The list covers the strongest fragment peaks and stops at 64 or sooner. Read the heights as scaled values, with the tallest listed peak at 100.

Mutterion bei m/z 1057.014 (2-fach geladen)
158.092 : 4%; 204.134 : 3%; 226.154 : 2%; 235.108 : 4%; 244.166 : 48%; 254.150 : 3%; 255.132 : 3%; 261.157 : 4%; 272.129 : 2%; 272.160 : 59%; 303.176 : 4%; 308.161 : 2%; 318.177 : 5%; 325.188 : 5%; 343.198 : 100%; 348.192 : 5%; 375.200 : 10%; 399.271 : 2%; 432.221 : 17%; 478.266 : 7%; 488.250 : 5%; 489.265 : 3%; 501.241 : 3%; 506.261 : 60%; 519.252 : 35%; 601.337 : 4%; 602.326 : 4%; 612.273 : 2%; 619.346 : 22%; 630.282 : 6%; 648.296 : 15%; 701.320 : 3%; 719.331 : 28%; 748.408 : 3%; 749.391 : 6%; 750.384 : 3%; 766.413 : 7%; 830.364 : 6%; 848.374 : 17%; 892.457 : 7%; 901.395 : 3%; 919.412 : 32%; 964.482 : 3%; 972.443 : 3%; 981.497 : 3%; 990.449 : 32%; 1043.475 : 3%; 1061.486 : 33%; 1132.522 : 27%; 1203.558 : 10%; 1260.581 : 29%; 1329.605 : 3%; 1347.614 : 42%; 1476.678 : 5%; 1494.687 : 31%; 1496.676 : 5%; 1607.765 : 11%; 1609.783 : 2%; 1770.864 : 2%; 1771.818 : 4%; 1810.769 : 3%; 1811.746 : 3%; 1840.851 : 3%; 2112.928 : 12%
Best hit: [Carbamidomethyl]-TLAYLFSGAAAAAEAESGGGGGK (confidence 0.40)
Precursor neutral mass: 2112.013 Da
Assigned peaks:
204.134	y2
235.108	int AY
244.166	a2
254.150	b2-H2O
261.157	y3
272.160	b2
318.177	y4
325.188	b3-H2O
343.198	b3
348.192	int LAY
375.200	y5
432.221	y6
478.266	a4
488.250	b4-H2O
501.241	y7-H2O
506.261	b4
519.252	y7
601.337	b5-H2O
619.346	b5
630.282	y8-H2O
648.296	y8
701.320	y9-H2O
719.331	y9
748.408	b6-H2O
766.413	b6
830.364	y10-H2O
848.374	y10
892.457	b8-H2O
901.395	y11-H2O
919.412	y11
972.443	y12-H2O
981.497	b9
990.449	y12
1043.475	y13-H2O
1061.486	y13
1132.522	y14
1203.558	y15
1260.581	y16
1329.605	y17-H2O
1347.614	y17
1476.678	y18-H2O
1494.687	y18
1607.765	y19

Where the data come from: The specimen is from Mus musculus. Experimental condition: strain: C57BL/6; material: knee joint cartilage; health: osteoarthritis (anterior cruciate ligament transection). enzyme=trypsin. Data were collected on Q Exactive HF.